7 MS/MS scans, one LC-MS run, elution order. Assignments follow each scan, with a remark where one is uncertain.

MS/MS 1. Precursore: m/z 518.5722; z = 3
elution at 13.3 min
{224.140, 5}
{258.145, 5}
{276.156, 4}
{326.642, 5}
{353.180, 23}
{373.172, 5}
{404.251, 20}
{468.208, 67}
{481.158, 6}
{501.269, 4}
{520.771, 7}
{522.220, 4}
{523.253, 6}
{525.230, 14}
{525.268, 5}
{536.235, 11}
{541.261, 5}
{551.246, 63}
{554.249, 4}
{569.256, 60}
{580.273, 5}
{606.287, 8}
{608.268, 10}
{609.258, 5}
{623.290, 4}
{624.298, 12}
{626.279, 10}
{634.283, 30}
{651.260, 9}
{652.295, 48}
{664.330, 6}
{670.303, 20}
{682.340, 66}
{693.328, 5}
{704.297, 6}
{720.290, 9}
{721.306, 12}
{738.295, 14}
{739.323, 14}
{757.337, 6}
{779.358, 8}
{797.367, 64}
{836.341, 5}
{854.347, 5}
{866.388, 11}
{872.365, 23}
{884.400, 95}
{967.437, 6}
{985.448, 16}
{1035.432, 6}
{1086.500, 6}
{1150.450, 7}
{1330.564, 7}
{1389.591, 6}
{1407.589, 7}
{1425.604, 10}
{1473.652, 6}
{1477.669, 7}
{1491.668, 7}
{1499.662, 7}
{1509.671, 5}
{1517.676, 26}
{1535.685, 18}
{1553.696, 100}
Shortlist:
* QIED[Dehydrated]TTSDYDKEK, probability 40%
* QIE[Dehydrated]DTTSDYDKEK, probability 35%
* QIEDT[Dehydrated]TSDYDKEK, probability 10%
Taxon: Caulobacter vibrioides
Assignments under the best match:
{224.140, 5} b2-H2O
{258.145, 5} y2-H2O
{276.156, 4} y2
{326.642, 5} ?
{353.180, 23} b3-H2O
{373.172, 5} int. DKE
{404.251, 20} y3
{468.208, 67} b4
{481.158, 6} int. SDYD
{501.269, 4} y4-H2O
{520.771, 7} ?
{522.220, 4} int. DYDK
{523.253, 6} ?
{525.230, 14} ?
{525.268, 5} ?
{536.235, 11} int. YDKE
{541.261, 5} a5
{551.246, 63} b5-H2O
{554.249, 4} ?
{569.256, 60} b5
{580.273, 5} ?
{606.287, 8} ?
{608.268, 10} ?
{609.258, 5} ?
{623.290, 4} ?
{624.298, 12} ?
{626.279, 10} ?
{634.283, 30} ?
{651.260, 9} ?
{652.295, 48} b6-H2O
{664.330, 6} y5-H2O
{670.303, 20} b6
{682.340, 66} y5
{693.328, 5} ?
{704.297, 6} b12^2+
{720.290, 9} ?
{721.306, 12} ?
{738.295, 14} ?
{739.323, 14} b7-H2O
{757.337, 6} b7
{779.358, 8} y6-H2O
{797.367, 64} y6
{836.341, 5} ?
{854.347, 5} b8-H2O
{866.388, 11} y7-H2O
{872.365, 23} b8
{884.400, 95} y7
{967.437, 6} y8-H2O
{985.448, 16} y8
{1035.432, 6} b9
{1086.500, 6} y9
{1150.450, 7} b10
{1330.564, 7} ?
{1389.591, 6} b12-H2O
{1407.589, 7} b12
{1425.604, 10} ?
{1473.652, 6} ?
{1477.669, 7} ?
{1491.668, 7} ?
{1499.662, 7} ?
{1509.671, 5} ?
{1517.676, 26} ?
{1535.685, 18} ?
{1553.696, 100} p

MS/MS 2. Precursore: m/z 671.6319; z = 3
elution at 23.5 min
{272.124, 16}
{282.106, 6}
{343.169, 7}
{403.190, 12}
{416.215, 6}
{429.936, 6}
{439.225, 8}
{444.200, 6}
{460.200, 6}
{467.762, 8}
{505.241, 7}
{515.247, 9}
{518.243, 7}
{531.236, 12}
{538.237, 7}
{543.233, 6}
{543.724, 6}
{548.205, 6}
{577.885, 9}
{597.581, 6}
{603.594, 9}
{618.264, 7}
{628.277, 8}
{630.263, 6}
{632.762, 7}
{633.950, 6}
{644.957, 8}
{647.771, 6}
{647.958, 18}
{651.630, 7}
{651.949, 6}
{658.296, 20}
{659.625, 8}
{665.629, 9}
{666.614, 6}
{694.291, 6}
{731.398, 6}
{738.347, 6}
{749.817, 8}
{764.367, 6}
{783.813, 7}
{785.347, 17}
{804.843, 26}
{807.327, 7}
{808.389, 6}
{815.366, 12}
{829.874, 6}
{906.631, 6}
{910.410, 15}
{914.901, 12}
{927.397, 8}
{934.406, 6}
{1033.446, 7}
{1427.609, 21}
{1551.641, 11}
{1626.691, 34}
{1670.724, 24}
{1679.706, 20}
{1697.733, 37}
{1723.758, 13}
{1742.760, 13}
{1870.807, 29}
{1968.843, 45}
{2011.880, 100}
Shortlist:
* AAEATAAGAEHVGADDLYEK + an aluminium ion in place of three protons (+23.958 Da) (site open), probability 40%
Assignments:
{272.124, 16} b3
{282.106, 6} ?
{343.169, 7} ?
{403.190, 12} ?
{416.215, 6} a5
{429.936, 6} ?
{439.225, 8} y3
{444.200, 6} b5
{460.200, 6} ?
{467.762, 8} ?
{505.241, 7} y9^2+
{515.247, 9} b6
{518.243, 7} ?
{531.236, 12} ?
{538.237, 7} ?
{543.233, 6} b12-H2O^2+
{543.724, 6} ?
{548.205, 6} ?
{577.885, 9} ?
{597.581, 6} ?
{603.594, 9} ?
{618.264, 7} ?
{628.277, 8} ?
{630.263, 6} ?
{632.762, 7} ?
{633.950, 6} ?
{644.957, 8} ?
{647.771, 6} ?
{647.958, 18} ?
{651.630, 7} ?
{651.949, 6} ?
{658.296, 20} ?
{659.625, 8} ?
{665.629, 9} p-H2O^3+
{666.614, 6} ?
{694.291, 6} ?
{731.398, 6} ?
{738.347, 6} ?
{749.817, 8} y14^2+
{764.367, 6} ?
{783.813, 7} ?
{785.347, 17} y15^2+
{804.843, 26} ?
{807.327, 7} ?
{808.389, 6} ?
{815.366, 12} ?
{829.874, 6} ?
{906.631, 6} ?
{910.410, 15} y8
{914.901, 12} ?
{927.397, 8} y18-NH3^2+
{934.406, 6} ?
{1033.446, 7} ?
{1427.609, 21} y13
{1551.641, 11} y15-H2O
{1626.691, 34} ?
{1670.724, 24} y16
{1679.706, 20} ?
{1697.733, 37} ?
{1723.758, 13} y17-H2O
{1742.760, 13} ?
{1870.807, 29} y18
{1968.843, 45} ?
{2011.880, 100} ?

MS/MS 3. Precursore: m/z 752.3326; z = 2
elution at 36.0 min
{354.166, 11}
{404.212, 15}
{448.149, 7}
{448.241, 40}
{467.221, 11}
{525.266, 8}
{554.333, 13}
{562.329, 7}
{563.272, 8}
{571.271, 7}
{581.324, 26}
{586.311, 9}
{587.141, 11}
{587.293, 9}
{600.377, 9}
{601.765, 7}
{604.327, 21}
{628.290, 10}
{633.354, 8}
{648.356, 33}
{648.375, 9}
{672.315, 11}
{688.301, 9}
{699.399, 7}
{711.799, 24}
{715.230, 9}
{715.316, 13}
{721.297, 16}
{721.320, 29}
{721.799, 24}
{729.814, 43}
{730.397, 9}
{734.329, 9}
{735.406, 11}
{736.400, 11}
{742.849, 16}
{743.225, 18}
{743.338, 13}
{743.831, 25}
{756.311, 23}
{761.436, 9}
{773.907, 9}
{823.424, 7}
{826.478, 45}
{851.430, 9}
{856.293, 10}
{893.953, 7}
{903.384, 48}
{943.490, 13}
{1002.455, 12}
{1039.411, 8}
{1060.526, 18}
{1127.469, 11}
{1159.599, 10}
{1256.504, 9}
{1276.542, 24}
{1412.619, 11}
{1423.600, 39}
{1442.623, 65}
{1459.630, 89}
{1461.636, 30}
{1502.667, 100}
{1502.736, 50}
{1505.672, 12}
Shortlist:
* DMNSDGVISLAETK with an aluminium ion in place of three protons (+23.958 Da) (unlocalised), probability 90%
Taxon: Caulobacter vibrioides
Assignments:
{354.166, 11} ?
{404.212, 15} ?
{448.149, 7} b4
{448.241, 40} y4
{467.221, 11} ?
{525.266, 8} ?
{554.333, 13} ?
{562.329, 7} ?
{563.272, 8} y11-H2O^2+
{571.271, 7} ?
{581.324, 26} ?
{586.311, 9} ?
{587.141, 11} b5
{587.293, 9} ?
{600.377, 9} ?
{601.765, 7} ?
{604.327, 21} ?
{628.290, 10} ?
{633.354, 8} ?
{648.356, 33} y6
{648.375, 9} ?
{672.315, 11} ?
{688.301, 9} ?
{699.399, 7} ?
{711.799, 24} ?
{715.230, 9} a7
{715.316, 13} ?
{721.297, 16} ?
{721.320, 29} ?
{721.799, 24} ?
{729.814, 43} ?
{730.397, 9} ?
{734.329, 9} ?
{735.406, 11} ?
{736.400, 11} ?
{742.849, 16} ?
{743.225, 18} b7
{743.338, 13} ?
{743.831, 25} ?
{756.311, 23} ?
{761.436, 9} y7
{773.907, 9} ?
{823.424, 7} ?
{826.478, 45} ?
{851.430, 9} ?
{856.293, 10} ?
{893.953, 7} ?
{903.384, 48} ?
{943.490, 13} ?
{1002.455, 12} ?
{1039.411, 8} b10-NH3
{1060.526, 18} ?
{1127.469, 11} b11
{1159.599, 10} ?
{1256.504, 9} b12
{1276.542, 24} ?
{1412.619, 11} ?
{1423.600, 39} ?
{1442.623, 65} ?
{1459.630, 89} ?
{1461.636, 30} ?
{1502.667, 100} ?
{1502.736, 50} ?
{1505.672, 12} ?

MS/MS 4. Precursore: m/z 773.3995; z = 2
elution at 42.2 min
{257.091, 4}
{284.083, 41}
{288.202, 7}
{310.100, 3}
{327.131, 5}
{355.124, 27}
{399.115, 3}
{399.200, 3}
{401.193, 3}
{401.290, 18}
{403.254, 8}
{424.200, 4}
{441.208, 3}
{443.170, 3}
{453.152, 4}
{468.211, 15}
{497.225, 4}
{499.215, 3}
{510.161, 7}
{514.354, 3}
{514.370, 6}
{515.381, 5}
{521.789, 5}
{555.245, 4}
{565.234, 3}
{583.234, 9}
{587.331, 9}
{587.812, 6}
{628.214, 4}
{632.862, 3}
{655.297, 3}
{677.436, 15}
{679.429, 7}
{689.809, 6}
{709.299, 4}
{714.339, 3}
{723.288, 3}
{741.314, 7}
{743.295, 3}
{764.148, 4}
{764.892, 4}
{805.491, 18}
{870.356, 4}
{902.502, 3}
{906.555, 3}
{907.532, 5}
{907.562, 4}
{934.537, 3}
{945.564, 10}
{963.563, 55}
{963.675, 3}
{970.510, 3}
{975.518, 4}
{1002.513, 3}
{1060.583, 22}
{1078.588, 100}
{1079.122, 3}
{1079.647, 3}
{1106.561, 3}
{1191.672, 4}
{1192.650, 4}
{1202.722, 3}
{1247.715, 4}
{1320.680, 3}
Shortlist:
* N[Ammonia-loss]GEALDGTQYILIR, probability 70%
Assignments:
{257.091, 4} ?
{284.083, 41} b3
{288.202, 7} y2
{310.100, 3} ?
{327.131, 5} a4
{355.124, 27} b4
{399.115, 3} ?
{399.200, 3} ?
{401.193, 3} ?
{401.290, 18} y3
{403.254, 8} ?
{424.200, 4} ?
{441.208, 3} ?
{443.170, 3} ?
{453.152, 4} ?
{468.211, 15} b5
{497.225, 4} ?
{499.215, 3} ?
{510.161, 7} ?
{514.354, 3} ?
{514.370, 6} y4
{515.381, 5} ?
{521.789, 5} ?
{555.245, 4} ?
{565.234, 3} ?
{583.234, 9} b6
{587.331, 9} y10-H2O^2+
{587.812, 6} ?
{628.214, 4} ?
{632.862, 3} ?
{655.297, 3} ?
{677.436, 15} y5
{679.429, 7} ?
{689.809, 6} ?
{709.299, 4} ?
{714.339, 3} ?
{723.288, 3} b8-H2O
{741.314, 7} b8
{743.295, 3} ?
{764.148, 4} ?
{764.892, 4} p-NH3^2+
{805.491, 18} y6
{870.356, 4} ?
{902.502, 3} ?
{906.555, 3} ?
{907.532, 5} ?
{907.562, 4} ?
{934.537, 3} ?
{945.564, 10} ?
{963.563, 55} y8
{963.675, 3} ?
{970.510, 3} ?
{975.518, 4} ?
{1002.513, 3} ?
{1060.583, 22} y9-H2O
{1078.588, 100} y9
{1079.122, 3} ?
{1079.647, 3} ?
{1106.561, 3} ?
{1191.672, 4} y10
{1192.650, 4} ?
{1202.722, 3} ?
{1247.715, 4} ?
{1320.680, 3} ?

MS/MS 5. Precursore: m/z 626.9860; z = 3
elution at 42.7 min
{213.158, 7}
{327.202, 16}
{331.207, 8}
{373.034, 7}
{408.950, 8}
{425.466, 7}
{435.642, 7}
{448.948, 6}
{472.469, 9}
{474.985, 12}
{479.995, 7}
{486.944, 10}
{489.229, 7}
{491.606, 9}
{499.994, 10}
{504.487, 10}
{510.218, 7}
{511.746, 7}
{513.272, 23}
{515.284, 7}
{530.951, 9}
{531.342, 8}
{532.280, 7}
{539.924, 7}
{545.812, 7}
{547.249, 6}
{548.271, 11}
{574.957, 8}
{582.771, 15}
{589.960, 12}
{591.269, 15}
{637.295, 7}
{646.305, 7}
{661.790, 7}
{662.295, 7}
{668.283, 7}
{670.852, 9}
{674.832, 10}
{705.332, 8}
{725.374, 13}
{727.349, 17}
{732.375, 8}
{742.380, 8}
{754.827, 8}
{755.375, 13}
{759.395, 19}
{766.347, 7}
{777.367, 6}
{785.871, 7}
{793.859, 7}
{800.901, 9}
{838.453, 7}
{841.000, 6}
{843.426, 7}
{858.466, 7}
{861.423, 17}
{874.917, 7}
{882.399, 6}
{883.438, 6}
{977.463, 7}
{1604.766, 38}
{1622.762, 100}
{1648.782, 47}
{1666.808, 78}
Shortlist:
* IVGGVLDQTNVLDEAGVR plus an aluminium ion in place of three protons (+23.958 Da), site not determined, probability 40%
Assignments:
{213.158, 7} b2
{327.202, 16} b4
{331.207, 8} y3
{373.034, 7} ?
{408.950, 8} ?
{425.466, 7} ?
{435.642, 7} ?
{448.948, 6} ?
{472.469, 9} ?
{474.985, 12} ?
{479.995, 7} ?
{486.944, 10} ?
{489.229, 7} ?
{491.606, 9} ?
{499.994, 10} ?
{504.487, 10} ?
{510.218, 7} ?
{511.746, 7} ?
{513.272, 23} y5-H2O
{515.284, 7} ?
{530.951, 9} ?
{531.342, 8} ?
{532.280, 7} ?
{539.924, 7} ?
{545.812, 7} ?
{547.249, 6} ?
{548.271, 11} ?
{574.957, 8} ?
{582.771, 15} ?
{589.960, 12} ?
{591.269, 15} ?
{637.295, 7} ?
{646.305, 7} y6
{661.790, 7} y12-H2O^2+
{662.295, 7} y12-NH3^2+
{668.283, 7} ?
{670.852, 9} ?
{674.832, 10} ?
{705.332, 8} ?
{725.374, 13} ?
{727.349, 17} y13^2+
{732.375, 8} ?
{742.380, 8} y7-NH3
{754.827, 8} ?
{755.375, 13} ?
{759.395, 19} y7
{766.347, 7} ?
{777.367, 6} ?
{785.871, 7} ?
{793.859, 7} ?
{800.901, 9} ?
{838.453, 7} ?
{841.000, 6} ?
{843.426, 7} ?
{858.466, 7} y8
{861.423, 17} ?
{874.917, 7} y17-NH3^2+
{882.399, 6} ?
{883.438, 6} y17^2+
{977.463, 7} ?
{1604.766, 38} ?
{1622.762, 100} ?
{1648.782, 47} y16-H2O
{1666.808, 78} y16

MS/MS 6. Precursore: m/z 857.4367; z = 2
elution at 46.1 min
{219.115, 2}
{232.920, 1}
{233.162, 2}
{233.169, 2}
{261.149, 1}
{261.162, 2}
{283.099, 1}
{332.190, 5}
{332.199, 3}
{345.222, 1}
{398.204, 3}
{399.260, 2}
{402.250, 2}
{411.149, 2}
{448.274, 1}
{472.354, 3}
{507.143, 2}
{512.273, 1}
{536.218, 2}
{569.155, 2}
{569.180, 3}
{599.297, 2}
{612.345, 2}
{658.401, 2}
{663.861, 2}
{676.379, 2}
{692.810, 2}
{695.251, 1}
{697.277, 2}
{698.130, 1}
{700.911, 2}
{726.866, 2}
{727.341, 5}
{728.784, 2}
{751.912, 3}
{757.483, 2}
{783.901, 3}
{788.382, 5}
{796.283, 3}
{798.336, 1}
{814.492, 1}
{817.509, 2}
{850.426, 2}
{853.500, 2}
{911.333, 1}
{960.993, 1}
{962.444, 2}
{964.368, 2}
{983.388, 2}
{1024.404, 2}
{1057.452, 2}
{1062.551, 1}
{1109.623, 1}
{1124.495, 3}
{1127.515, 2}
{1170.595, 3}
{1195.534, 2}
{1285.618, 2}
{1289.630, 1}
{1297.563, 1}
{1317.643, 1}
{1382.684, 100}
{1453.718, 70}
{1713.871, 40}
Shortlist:
* FIAPDSN[Ammonia-loss]GDGVADLVLK, probability 50%
Assignments:
{219.115, 2} ?
{232.920, 1} ?
{233.162, 2} a2
{233.169, 2} ?
{261.149, 1} ?
{261.162, 2} b2
{283.099, 1} ?
{332.190, 5} ?
{332.199, 3} b3
{345.222, 1} ?
{398.204, 3} ?
{399.260, 2} ?
{402.250, 2} ?
{411.149, 2} ?
{448.274, 1} ?
{472.354, 3} y4
{507.143, 2} ?
{512.273, 1} ?
{536.218, 2} ?
{569.155, 2} ?
{569.180, 3} int. PDSN[Ammonia-loss]GD
{599.297, 2} ?
{612.345, 2} ?
{658.401, 2} y6
{663.861, 2} ?
{676.379, 2} ?
{692.810, 2} ?
{695.251, 1} ?
{697.277, 2} ?
{698.130, 1} ?
{700.911, 2} ?
{726.866, 2} ?
{727.341, 5} ?
{728.784, 2} ?
{751.912, 3} ?
{757.483, 2} y7
{783.901, 3} y16^2+
{788.382, 5} ?
{796.283, 3} ?
{798.336, 1} ?
{814.492, 1} y8
{817.509, 2} ?
{850.426, 2} ?
{853.500, 2} ?
{911.333, 1} ?
{960.993, 1} ?
{962.444, 2} ?
{964.368, 2} ?
{983.388, 2} ?
{1024.404, 2} ?
{1057.452, 2} ?
{1062.551, 1} ?
{1109.623, 1} ?
{1124.495, 3} ?
{1127.515, 2} b12
{1170.595, 3} y12
{1195.534, 2} ?
{1285.618, 2} y13
{1289.630, 1} ?
{1297.563, 1} ?
{1317.643, 1} ?
{1382.684, 100} y14
{1453.718, 70} y15
{1713.871, 40} p

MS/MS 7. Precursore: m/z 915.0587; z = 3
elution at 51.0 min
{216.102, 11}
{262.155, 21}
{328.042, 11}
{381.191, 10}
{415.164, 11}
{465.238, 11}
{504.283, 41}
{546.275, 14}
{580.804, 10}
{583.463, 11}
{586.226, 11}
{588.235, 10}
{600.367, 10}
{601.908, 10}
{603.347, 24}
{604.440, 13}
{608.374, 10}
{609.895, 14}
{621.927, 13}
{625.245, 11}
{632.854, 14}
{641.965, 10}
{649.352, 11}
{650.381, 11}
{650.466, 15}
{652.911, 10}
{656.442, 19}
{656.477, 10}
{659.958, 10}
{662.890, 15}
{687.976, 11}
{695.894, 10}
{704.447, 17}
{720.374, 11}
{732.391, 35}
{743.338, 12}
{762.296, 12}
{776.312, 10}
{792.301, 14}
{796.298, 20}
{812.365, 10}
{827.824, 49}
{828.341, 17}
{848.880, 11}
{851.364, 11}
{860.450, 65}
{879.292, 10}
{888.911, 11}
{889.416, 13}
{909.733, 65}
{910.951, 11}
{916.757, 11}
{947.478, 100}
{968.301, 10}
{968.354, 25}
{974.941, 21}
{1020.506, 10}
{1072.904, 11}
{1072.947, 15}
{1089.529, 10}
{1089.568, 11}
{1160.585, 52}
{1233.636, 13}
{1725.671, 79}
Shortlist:
* SSSEEFEGNPMADMAAAASQEVELSR, probability 90%
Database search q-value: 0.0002
Taxon: Caulobacter vibrioides
Specificity: one end was not made by the enzyme
Order taken from the database: S1-E7, G8-N9, P10-A15, E23-L24, S25-R26
Assignments:
{216.102, 11} ?
{262.155, 21} y2
{328.042, 11} ?
{381.191, 10} ?
{415.164, 11} int. PMAD
{465.238, 11} y8-H2O^2+
{504.283, 41} y4
{546.275, 14} ?
{580.804, 10} y11^2+
{583.463, 11} ?
{586.226, 11} ?
{588.235, 10} ?
{600.367, 10} ?
{601.908, 10} ?
{603.347, 24} y5
{604.440, 13} ?
{608.374, 10} ?
{609.895, 14} ?
{621.927, 13} ?
{625.245, 11} ?
{632.854, 14} ?
{641.965, 10} ?
{649.352, 11} ?
{650.381, 11} ?
{650.466, 15} ?
{652.911, 10} ?
{656.442, 19} ?
{656.477, 10} ?
{659.958, 10} ?
{662.890, 15} ?
{687.976, 11} ?
{695.894, 10} ?
{704.447, 17} ?
{720.374, 11} ?
{732.391, 35} y6
{743.338, 12} ?
{762.296, 12} ?
{776.312, 10} ?
{792.301, 14} ?
{796.298, 20} b7
{812.365, 10} ?
{827.824, 49} ?
{828.341, 17} ?
{848.880, 11} ?
{851.364, 11} ?
{860.450, 65} y7
{879.292, 10} ?
{888.911, 11} y17^2+
{889.416, 13} y17^2+ iso1
{909.733, 65} ?
{910.951, 11} ?
{916.757, 11} ?
{947.478, 100} y8
{968.301, 10} ?
{968.354, 25} ?
{974.941, 21} ?
{1020.506, 10} ?
{1072.904, 11} ?
{1072.947, 15} ?
{1089.529, 10} ?
{1089.568, 11} y10
{1160.585, 52} y11
{1233.636, 13} ?
{1725.671, 79} b17

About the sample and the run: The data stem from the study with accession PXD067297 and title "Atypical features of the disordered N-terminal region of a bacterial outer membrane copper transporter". The sample analysed here came from Caulobacter vibrioides NA1000. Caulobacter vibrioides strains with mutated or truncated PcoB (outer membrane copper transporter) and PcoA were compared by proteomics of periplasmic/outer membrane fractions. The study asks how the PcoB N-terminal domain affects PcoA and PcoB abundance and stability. Recorded for this sample: strain: NA1000; medium: PYE. Peptides were produced with trypsin as the protease. For these measurements the instrument was timsTOF Pro.